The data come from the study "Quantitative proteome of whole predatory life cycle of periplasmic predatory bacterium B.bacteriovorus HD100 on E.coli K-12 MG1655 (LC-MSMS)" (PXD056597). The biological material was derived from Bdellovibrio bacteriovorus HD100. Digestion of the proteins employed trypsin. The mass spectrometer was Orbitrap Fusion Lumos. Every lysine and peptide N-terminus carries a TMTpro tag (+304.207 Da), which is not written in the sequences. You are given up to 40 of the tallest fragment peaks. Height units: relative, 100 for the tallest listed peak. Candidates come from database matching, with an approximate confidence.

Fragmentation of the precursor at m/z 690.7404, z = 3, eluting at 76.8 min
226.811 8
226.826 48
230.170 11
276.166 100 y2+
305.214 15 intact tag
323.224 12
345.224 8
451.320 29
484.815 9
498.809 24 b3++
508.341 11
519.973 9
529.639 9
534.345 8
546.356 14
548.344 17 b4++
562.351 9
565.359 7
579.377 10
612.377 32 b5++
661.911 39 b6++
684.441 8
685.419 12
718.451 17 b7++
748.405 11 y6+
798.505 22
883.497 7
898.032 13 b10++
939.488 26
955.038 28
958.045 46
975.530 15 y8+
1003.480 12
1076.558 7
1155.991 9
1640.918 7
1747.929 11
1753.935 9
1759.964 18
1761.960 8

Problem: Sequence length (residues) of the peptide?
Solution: It has 12 residues.

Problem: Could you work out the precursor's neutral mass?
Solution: First m/z − 1.00728, then × 3: 2069.199 Da.

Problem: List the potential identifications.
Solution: KQMVQVIMLDTR (prob. 99%)

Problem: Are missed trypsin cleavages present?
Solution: Cleavage did not occur after K1; the total is 1.

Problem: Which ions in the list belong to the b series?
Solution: b3, b4, b5, b6, b7 and b10.

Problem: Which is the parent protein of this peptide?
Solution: Putative phosphodiesterase/alkaline phosphatase D (phoD, Q6MK96), residues 171 to 182.

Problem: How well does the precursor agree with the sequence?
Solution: We calculate m/z 690.7402, so the error is +0.4 ppm.